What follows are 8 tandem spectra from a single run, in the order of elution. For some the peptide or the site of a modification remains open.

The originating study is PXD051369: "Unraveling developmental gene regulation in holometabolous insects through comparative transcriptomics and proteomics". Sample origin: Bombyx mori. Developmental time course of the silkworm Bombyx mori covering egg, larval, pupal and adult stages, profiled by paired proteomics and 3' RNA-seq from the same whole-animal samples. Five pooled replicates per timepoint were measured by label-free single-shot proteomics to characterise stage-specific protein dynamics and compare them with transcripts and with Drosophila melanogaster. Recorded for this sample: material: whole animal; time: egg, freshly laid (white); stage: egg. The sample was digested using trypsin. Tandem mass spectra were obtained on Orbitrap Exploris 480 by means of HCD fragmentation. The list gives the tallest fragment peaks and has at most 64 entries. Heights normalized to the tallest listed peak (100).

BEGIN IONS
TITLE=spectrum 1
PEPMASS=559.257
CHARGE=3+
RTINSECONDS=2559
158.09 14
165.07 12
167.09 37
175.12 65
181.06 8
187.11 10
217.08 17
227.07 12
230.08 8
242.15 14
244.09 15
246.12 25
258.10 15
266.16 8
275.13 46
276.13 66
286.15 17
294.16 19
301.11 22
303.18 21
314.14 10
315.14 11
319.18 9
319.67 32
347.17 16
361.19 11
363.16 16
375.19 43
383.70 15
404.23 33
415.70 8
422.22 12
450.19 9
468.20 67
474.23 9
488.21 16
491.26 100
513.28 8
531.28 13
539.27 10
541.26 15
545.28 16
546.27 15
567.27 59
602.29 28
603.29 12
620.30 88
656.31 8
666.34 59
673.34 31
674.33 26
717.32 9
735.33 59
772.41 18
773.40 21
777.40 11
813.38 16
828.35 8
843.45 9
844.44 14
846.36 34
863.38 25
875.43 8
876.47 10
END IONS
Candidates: {"[Carbamidomethyl]-SWHVVM[Oxidation]QDESTQR": "55%", "SWH[Carbamidomethyl]VVM[Oxidation]QDESTQR": "20%", "another sequence or form": "25%"}
Matched peaks for the first candidate: 175.12 y1, 303.18 y2, 404.23 y3, 491.26 y4, 620.30 y5, 735.33 y6, 863.38 y7, 468.20 b3, 567.27 b4, 666.34 b5, 813.38 b6, 158.09 y1-NH3, 286.15 y2-NH3, 474.23 y4-NH3, 602.29 y5-H2O, 717.32 y6-H2O, 846.36 y7-NH3, 450.19 b3-H2O, 539.27 a4, 217.08 internal ES, 244.09 internal QD

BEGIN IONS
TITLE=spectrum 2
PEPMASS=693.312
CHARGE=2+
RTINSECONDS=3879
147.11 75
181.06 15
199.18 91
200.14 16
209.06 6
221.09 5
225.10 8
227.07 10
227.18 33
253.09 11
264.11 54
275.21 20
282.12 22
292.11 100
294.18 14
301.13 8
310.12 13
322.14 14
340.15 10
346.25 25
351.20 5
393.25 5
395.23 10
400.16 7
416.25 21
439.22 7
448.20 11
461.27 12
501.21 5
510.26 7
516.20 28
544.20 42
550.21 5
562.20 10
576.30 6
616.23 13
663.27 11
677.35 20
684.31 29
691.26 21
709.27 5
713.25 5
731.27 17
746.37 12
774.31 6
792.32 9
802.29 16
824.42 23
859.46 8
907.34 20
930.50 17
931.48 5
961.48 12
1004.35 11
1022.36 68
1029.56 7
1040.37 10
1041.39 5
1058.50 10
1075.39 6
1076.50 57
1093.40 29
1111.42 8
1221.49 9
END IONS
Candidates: no confident match

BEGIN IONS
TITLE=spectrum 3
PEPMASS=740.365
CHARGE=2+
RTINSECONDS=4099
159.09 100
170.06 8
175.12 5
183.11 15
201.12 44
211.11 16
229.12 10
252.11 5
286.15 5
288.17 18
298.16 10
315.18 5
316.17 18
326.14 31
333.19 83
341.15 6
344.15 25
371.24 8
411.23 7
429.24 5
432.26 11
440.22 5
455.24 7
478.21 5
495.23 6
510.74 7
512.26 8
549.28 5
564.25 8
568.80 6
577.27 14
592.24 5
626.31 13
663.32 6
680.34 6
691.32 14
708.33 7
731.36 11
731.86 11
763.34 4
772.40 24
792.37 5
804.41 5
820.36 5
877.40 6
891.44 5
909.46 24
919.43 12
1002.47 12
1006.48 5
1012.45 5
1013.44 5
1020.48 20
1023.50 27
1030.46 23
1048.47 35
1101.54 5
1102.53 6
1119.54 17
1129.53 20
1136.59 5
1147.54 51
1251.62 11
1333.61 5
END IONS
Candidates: {"EVDINHGD[Dehydrated]SVVWK": "50%", "EVDINHGDS[Dehydrated]VVWK": "35%", "another sequence or form": "15%"}
Source protein: Egg-specific protein (693022, Q17219)
Protein positions: 120-132
Matched peaks for the first candidate: 333.19 y2, 432.26 y3, 772.40 y7, 909.46 y8, 455.24 y8 2+, 1023.50 y9, 512.26 y9 2+, 1136.59 y10, 568.80 y10 2+, 1251.62 y11, 626.31 y11 2+, 229.12 b2, 344.15 b3, 708.33 b6, 1048.47 b10, 1147.54 b11, 1333.61 b12, 315.18 y2-H2O, 316.17 y2-NH3, 1006.48 y9-NH3, 211.11 b2-H2O, 326.14 b3-H2O, 1030.46 b10-H2O, 1129.53 b11-H2O, 201.12 a2, 680.34 a6, 1020.48 a10, 1119.54 a11, 731.36 prec-H2O 2+, 731.86 prec-NH3 2+, 252.11 internal NH, 286.15 internal VW, 341.15 internal GD[Dehydrated]SV, 159.09 immonium W

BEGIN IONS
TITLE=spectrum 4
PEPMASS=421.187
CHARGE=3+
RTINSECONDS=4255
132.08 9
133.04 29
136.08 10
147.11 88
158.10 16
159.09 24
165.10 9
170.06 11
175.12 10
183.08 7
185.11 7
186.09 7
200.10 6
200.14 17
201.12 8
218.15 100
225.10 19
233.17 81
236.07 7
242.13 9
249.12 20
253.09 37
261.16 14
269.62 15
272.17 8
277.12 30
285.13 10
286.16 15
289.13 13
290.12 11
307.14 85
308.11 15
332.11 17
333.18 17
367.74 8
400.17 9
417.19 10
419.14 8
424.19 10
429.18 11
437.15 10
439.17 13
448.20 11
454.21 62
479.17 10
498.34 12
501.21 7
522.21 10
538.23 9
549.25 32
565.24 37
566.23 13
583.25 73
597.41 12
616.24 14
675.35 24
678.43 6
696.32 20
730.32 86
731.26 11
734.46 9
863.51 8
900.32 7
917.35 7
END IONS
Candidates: {"[Delta:H(2)C(2)]-TWDHFTDDAK": "90%"}
Matched intensity: 31%
Bonds covered: 7 of 9
Source protein: Egg-specific protein (693022, Q17219)
Protein positions: 160-169
Matched peaks: 147.11 y1, 218.15 y2, 333.18 y3, 448.20 y4, 549.25 y5, 696.32 y6, 417.19 y7 2+, 429.18 b3, 566.23 b4, 200.14 y2-H2O, 201.12 y2-NH3, 286.16 a2, 332.11 internal TDD, 439.17 internal WDH, 479.17 internal FTDD, 501.21 internal DHFT, 159.09 immonium W

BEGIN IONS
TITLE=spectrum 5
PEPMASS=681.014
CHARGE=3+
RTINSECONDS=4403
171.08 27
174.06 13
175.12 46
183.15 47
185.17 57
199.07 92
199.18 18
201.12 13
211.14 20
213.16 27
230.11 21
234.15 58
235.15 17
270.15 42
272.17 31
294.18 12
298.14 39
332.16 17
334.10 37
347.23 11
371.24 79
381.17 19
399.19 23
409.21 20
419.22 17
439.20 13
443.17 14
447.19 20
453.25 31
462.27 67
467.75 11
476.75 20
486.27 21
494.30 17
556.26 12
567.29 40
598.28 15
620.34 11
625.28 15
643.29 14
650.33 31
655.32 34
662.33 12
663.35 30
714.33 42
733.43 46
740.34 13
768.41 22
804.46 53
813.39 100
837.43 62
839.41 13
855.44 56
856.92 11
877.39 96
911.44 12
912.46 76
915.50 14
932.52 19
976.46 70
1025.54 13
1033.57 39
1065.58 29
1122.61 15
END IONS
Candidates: {"IVSM[Oxidation]HALSPIVYM[Dioxidation]NYVR": "75%", "IVSMH[Oxidation]ALSPIVYM[Dioxidation]NYVR": "10%"}
Source protein: Egg-specific protein (693022, Q17219)
Protein positions: 348-364
Matched peaks for the first candidate: 175.12 y1, 714.33 y5, 877.39 y6, 439.20 y6 2+, 976.46 y7, 213.16 b2, 655.32 b6, 768.41 b7, 855.44 b8, 476.75 b9 2+, 1065.58 b10, 837.43 b8-H2O, 419.22 b8-H2O 2+, 467.75 b9-H2O 2+, 185.17 a2

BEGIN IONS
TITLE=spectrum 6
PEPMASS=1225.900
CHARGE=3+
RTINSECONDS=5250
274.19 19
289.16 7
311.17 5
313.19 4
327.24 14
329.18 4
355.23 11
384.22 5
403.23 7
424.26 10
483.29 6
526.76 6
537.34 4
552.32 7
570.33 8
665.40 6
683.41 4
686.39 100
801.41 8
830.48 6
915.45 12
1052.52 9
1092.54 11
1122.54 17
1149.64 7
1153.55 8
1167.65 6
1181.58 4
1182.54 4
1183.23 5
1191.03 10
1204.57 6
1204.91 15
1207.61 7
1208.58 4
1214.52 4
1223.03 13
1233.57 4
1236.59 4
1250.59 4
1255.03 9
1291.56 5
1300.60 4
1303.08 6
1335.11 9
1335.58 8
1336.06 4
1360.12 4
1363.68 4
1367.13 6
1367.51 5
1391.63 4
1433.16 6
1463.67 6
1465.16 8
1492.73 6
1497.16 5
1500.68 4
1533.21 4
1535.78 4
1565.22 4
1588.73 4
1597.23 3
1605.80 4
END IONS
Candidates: {"VAAIQSIFISHPTGEMMQAM[Dioxidation]AEM[Oxidation]THNDPSVEVR": "15%", "VAAIQSIFISHPTGEMM[Dioxidation]QAMAEM[Oxidation]THNDPSVEVR": "10%", "VAAIQSIFISHPTGEM[Dioxidation]MQAMAEM[Oxidation]THNDPSVEVR": "10%", "another sequence or form": "65%"}
Matched peaks for the first candidate: 274.19 y2, 403.23 y3, 686.39 y6, 801.41 y7, 915.45 y8, 1052.52 y9, 526.76 y9 2+, 1300.60 y11, 1500.68 y13, 1255.03 y22 2+, 1497.16 y26 2+, 355.23 b4, 483.29 b5, 570.33 b6, 683.41 b7, 830.48 b8, 1167.65 b11, 1223.03 y22-CH4SO 2+, 1465.16 y26-CH4SO 2+, 552.32 b6-H2O, 665.40 b7-H2O, 1149.64 b11-H2O, 327.24 a4, 1204.57 prec-CH4SO 3+, 311.17 internal IQS-H2O, 313.19 internal AIQ, 329.18 internal IQS, 384.22 internal AAIQ, 1204.91 prec-CH4SO 3+ iso1

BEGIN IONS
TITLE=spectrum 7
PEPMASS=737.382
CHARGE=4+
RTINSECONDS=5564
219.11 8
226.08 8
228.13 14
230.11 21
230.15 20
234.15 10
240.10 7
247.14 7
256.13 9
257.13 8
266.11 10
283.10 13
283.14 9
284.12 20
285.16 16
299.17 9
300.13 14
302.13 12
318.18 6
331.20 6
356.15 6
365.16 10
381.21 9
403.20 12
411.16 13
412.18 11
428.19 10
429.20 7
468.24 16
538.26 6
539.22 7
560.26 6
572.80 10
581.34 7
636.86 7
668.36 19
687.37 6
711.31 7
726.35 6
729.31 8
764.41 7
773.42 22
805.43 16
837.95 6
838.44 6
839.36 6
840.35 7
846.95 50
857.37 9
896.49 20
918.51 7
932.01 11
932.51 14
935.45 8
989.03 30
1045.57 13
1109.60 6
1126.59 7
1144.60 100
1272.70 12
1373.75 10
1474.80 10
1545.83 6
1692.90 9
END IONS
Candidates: {"[Acetyl]-SATQGNQQINAVFATTKPEIHSLSFSK": "80%", "another sequence or form": "20%"}
Matched peaks: 234.15 y2, 381.21 y3, 468.24 y4, 581.34 y5, 668.36 y6, 805.43 y7, 918.51 y8, 1144.60 y10, 572.80 y10 2+, 1272.70 y11, 636.86 y11 2+, 1373.75 y12, 687.37 y12 2+, 1474.80 y13, 1545.83 y14, 773.42 y14 2+, 1692.90 y15, 846.95 y15 2+, 896.49 y16 2+, 932.01 y17 2+, 989.03 y18 2+, 1045.57 y19 2+, 1109.60 y20 2+, 302.13 b3, 729.31 b7, 857.37 b8, 1126.59 y10-H2O, 764.41 y14-H2O 2+, 837.95 y15-H2O 2+, 838.44 y15-NH3 2+, 284.12 b3-H2O, 412.18 b4-H2O, 711.31 b7-H2O, 839.36 b8-H2O, 840.35 b8-NH3, 219.11 internal FA, 228.13 internal IN, 230.11 internal TQ, 230.15 internal TK, 247.14 internal VF, 257.13 internal QQ, 285.16 internal NAV, 299.17 internal INA, 300.13 internal QGN, 318.18 internal AVF, 331.20 internal TTK, 428.19 internal QGNQ, 932.51 y17 2+ iso1

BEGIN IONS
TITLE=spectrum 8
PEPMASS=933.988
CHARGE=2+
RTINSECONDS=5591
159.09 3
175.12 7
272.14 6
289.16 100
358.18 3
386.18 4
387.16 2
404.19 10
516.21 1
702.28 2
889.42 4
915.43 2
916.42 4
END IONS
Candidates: unassigned